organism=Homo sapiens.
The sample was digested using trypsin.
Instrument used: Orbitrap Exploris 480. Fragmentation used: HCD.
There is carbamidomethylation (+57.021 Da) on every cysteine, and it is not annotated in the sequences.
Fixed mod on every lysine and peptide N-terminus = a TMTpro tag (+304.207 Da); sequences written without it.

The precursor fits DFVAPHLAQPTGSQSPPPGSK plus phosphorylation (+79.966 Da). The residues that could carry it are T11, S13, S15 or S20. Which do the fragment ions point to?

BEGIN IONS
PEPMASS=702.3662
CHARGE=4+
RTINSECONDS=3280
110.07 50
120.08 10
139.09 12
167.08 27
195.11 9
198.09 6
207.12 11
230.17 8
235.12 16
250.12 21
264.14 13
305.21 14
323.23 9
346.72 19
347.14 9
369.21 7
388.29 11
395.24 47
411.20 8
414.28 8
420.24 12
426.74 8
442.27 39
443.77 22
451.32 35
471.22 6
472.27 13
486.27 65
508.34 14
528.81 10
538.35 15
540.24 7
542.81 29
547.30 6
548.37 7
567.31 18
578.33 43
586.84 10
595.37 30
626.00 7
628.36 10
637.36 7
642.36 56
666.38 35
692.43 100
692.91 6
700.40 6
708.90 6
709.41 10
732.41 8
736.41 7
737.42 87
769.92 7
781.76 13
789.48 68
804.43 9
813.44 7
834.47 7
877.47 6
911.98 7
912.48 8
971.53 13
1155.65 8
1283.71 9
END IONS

b13++ at 813.44 and b14++ at 877.47 can be explained by S15 but not by S13. There is a fit between b12++ at 769.92, b13++ at 813.44 and b14++ at 877.47 and S15, and none between b12++ at 769.92, b13++ at 813.44 and b14++ at 877.47 and T11. Evidence: y5++ at 395.24, y4 at 692.43 and y5 at 789.48. Fits S15. Does not fit S20. The modification is placed on S15, which gives DFVAPHLAQPTGSQS[Phospho]PPPGSK.

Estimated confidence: 90%
Also possible: DFVAPHLAQPTGS[Phospho]QSPPPGSK - 5%
Ion assignments, taking the likeliest candidate: y1 (451.32), y2 (538.35), y3 (595.37), y4 (692.43), y4++ (346.72), y5 (789.48), y5++ (395.24), y6++ (443.77), b1 (420.24), b2 (567.31), b3 (666.38), b4 (737.42), b5 (834.47), b6 (971.53), b6++ (486.27), b7++ (542.81), b8 (1155.65), b8++ (578.33), b9 (1283.71), b9++ (642.36), b12++ (769.92), b13++ (813.44), b14++ (877.47), b11-H2O++ (732.41), b13-H2O++ (804.43), b15-H3PO4++ (911.98), PP internal (195.11), PH-CO internal (207.12), PH internal (235.12), PTGSQ internal (471.22), PHLAQ internal (547.30), imm. H (110.07), imm. F (120.08), cleaved tag (305.21), b15-H3PO4++ isotope (912.48)